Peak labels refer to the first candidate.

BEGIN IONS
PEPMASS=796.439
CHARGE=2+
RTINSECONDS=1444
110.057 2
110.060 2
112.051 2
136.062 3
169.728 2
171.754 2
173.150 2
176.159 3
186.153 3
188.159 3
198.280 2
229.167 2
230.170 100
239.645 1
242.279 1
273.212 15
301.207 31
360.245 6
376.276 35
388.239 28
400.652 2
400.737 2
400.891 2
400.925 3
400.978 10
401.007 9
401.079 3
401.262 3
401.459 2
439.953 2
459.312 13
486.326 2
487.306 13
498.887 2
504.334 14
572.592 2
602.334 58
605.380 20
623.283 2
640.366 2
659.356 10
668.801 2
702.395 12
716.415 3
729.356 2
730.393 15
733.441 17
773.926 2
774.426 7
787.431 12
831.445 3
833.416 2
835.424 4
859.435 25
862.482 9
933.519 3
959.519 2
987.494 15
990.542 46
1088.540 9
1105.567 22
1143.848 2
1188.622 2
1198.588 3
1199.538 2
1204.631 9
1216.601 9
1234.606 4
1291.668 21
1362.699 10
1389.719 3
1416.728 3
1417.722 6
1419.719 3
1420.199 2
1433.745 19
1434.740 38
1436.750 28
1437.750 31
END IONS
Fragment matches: 376.276 [y_1], 504.334 [y_2], 605.380 [y_3], 733.441 [y_4], 862.482 [y_5], 933.519 [y_6], 990.542 [y_7], 1105.567 [y_8], 1204.631 [y_9], 1291.668 [y_10], 301.207 [b_1], 388.239 [b_2], 487.306 [b_3], 602.334 [b_4], 659.356 [b_5], 730.393 [b_6], 859.435 [b_7], 987.494 [b_8], 1088.540 [b_9], 1216.601 [b_10], 486.326 [y_2-18], 716.415 [y_4-17], 1198.588 [b_10-18], 273.212 [a_1], 360.245 [a_2], 459.312 [a_3], 702.395 [a_6], 831.445 [a_7], 787.431 [precursor-18^2+], 230.170 [intact tag]
Suggested sequence: [TMT6plex]-ASVN[Deamidated]GAEQTQK[TMT6plex], probability 0.99
Modified residues: a TMT 6/10/11-plex tag on the N-terminus, deamidation on N4 and a TMT 6/10/11-plex tag on K11; Molecular formula: C61[13C]8H116N16[15N]2O24; Matched intensity: 70%; Backbone bonds with an ion: 10 of 10; Taxon: Rattus norvegicus; Precursor neutral mass: 1590.863 Da

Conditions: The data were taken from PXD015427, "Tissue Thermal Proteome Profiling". The sample derives from Rattus norvegicus. Digestion: trypsin. Acquired on Q Exactive with HCD.